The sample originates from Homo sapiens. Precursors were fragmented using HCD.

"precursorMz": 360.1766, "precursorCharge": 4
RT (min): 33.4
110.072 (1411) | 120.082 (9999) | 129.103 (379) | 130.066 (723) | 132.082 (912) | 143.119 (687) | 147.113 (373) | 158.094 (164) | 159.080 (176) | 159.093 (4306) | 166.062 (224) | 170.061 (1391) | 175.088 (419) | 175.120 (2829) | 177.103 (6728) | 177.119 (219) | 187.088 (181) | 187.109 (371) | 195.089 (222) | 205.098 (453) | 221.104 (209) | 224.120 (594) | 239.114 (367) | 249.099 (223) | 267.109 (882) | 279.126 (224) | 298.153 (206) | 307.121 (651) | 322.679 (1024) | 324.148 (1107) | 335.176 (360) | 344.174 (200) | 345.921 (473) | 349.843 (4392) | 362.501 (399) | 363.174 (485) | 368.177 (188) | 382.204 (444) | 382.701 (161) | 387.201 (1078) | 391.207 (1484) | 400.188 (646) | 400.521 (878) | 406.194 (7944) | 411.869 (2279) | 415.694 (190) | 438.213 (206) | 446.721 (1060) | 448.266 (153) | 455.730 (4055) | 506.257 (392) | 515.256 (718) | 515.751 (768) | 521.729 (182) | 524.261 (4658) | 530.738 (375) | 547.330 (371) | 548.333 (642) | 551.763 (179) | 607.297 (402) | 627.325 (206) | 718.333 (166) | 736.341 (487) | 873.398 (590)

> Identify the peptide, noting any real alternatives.
GFWHEHTRPDR
Estimated probability: 0.99

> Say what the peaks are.
110.072 is Imm-H | 120.082 is Imm-F | 158.094 is y1-NH3 | 159.093 is Imm-W | 175.120 is y1 | 177.103 is a2 | 187.088 is b2-H2O | 205.098 is b2 | 221.104 is HT-H2O internal | 239.114 is HT internal | 249.099 is HE-H2O internal | 267.109 is HE internal | 322.679 is y5++ | 324.148 is WH internal | 345.921 is y10++++ | 349.843 is y8+++ | 382.204 is y6-H2O++ | 387.201 is y3 | 391.207 is y6++ | 411.869 is y9+++ | 446.721 is y7-H2O++ | 455.730 is y7++ | 515.256 is y8-H2O++ | 515.751 is y8-NH3++ | 524.261 is y8++ | 627.325 is y5-NH3